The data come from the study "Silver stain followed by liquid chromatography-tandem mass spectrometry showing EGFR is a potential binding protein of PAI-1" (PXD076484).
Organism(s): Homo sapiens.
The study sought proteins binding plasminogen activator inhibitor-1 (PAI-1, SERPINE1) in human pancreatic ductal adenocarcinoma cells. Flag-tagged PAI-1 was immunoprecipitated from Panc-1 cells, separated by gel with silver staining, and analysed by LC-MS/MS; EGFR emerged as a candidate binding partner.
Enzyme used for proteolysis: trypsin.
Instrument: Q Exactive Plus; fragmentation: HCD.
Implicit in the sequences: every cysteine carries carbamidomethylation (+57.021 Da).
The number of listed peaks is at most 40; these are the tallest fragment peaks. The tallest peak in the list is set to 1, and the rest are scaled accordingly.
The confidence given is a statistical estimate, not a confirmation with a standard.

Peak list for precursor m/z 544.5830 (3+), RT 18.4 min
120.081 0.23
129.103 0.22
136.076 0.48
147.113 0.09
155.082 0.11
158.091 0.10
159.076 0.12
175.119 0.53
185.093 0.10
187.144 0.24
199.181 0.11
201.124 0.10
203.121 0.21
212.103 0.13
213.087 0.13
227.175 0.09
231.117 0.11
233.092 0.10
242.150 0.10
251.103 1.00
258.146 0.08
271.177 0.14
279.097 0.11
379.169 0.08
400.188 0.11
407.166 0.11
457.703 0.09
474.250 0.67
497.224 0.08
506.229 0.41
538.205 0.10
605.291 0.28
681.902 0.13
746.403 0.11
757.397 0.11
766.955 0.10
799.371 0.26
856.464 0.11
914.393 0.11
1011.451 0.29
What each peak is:
175.12	y1+ +R
474.25	y4+ +PAM
605.29	y5+ +M
799.37	y7+ +GH
400.19	y7++
914.39	y8+ +D
457.70	y8++
1011.45	y9+ +P
506.23	y9++
279.10	b2+ +DY
158.09	y1-NH3+
497.22	y9-H2O++
251.10	a2+
185.09	internal PD-CO
213.09	internal PD
407.17	internal PDGH
538.21	internal PDGHM
136.08	Imm-Y
Shortlist: {"DYQTLPDGHMPAMR": 0.99}
PTMs: none | Cleavages seen: 7 of 13 | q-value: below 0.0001 | Protein: Actin-binding LIM protein 1 (ABLIM1, O14639) | Organism: Homo sapiens | Measured neutral mass: 1630.727 Da